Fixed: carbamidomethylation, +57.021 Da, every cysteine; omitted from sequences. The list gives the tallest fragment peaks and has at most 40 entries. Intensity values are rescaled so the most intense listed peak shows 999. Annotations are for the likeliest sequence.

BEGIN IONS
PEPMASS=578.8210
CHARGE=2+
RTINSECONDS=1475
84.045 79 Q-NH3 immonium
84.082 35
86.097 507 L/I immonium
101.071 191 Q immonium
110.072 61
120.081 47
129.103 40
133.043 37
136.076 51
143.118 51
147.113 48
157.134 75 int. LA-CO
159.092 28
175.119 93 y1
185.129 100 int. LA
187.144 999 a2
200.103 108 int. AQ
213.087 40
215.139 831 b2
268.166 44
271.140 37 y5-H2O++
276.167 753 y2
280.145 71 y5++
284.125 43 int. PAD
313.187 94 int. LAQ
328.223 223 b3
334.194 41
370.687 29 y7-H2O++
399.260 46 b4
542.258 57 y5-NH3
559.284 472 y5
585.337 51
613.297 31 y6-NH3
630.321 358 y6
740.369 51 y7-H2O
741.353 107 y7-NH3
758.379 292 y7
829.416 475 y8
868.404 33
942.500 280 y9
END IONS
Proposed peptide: TLLAQAPADTR 99%
PTMs: none | Elemental formula: C49H85N15O17 | Bonds covered: 7 of 10 | Measured neutral mass: 1155.627 Da | Order not fixed by the main ion series: T1-L2, P7-D9

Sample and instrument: The protease used was trypsin. The peptide ions were fragmented by HCD.